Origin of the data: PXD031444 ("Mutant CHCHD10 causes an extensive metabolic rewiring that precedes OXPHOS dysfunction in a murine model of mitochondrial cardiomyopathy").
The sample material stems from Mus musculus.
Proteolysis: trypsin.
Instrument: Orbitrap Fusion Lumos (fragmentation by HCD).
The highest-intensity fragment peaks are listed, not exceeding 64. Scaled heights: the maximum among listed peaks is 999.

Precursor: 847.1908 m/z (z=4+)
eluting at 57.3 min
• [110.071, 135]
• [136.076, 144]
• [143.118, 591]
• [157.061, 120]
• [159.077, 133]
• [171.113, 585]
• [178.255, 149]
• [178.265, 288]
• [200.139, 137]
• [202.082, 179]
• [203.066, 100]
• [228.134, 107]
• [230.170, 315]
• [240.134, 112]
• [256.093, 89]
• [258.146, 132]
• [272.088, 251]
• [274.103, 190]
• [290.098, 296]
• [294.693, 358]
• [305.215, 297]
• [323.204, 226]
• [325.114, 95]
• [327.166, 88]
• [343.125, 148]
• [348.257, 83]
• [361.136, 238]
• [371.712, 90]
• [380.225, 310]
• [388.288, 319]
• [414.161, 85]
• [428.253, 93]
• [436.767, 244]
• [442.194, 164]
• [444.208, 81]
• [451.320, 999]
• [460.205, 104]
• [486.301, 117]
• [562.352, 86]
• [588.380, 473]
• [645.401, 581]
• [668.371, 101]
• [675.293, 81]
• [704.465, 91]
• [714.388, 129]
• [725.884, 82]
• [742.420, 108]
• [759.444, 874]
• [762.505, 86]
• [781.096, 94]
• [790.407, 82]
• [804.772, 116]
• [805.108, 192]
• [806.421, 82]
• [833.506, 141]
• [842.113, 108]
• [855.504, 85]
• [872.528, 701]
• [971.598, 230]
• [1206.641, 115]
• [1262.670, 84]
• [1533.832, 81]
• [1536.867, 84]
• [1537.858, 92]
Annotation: 451.320 is y1; 588.380 is y2; 294.693 is y2^2; 645.401 is y3; 323.204 is y3^2; 759.444 is y4; 380.225 is y4^2; 872.528 is y5; 436.767 is y5^2; 971.598 is y6; 486.301 is y6^2; 668.371 is y9^2; 725.884 is y10^2; 790.407 is y11^2; 714.388 is y13^3; 781.096 is y15^3; 804.772 is y16^3; 171.113 is b2; 258.146 is b3; 460.205 is b5; 742.420 is y4-17; 371.712 is y4-17^2; 855.504 is y5-17; 428.253 is y5-17^2; 1262.670 is y17-17^2; 240.134 is b3-18; 327.166 is b4-18; 442.194 is b5-18; 143.118 is a2; 159.077 is internal AS; 200.139 is internal NI-28; 202.082 is internal SN; 203.066 is internal SD; 228.134 is internal NI; 256.093 is internal SDA-18; 272.088 is internal SSD-18; 274.103 is internal SDA; 290.098 is internal SSD; 361.136 is internal ASSD; 444.208 is internal SNIE; 562.352 is internal K[TMTpro]E; 704.465 is internal ASIK[TMTpro]; 806.421 is internal K[TMTpro]EED; 110.071 is immonium H; 136.076 is immonium Y; 305.215 is intact tag; 805.108 is y16^3 iso1
Best hit: VASSDASNIEASIK[TMTpro]EEDNSYVINGHK[TMTpro]
Estimated probability: 99%
Next best: nothing close
Modified residues: a TMTpro tag on K14 and a TMTpro tag on K26; Elemental formula: C132[13C]14H235N35[15N]4O52; Calculated mass: 3384.7294 Da; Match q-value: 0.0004; Protein match: Acyl-Coenzyme A dehydrogenase family, member 12 (Acad12, D3Z7X0); Protein positions: 290-315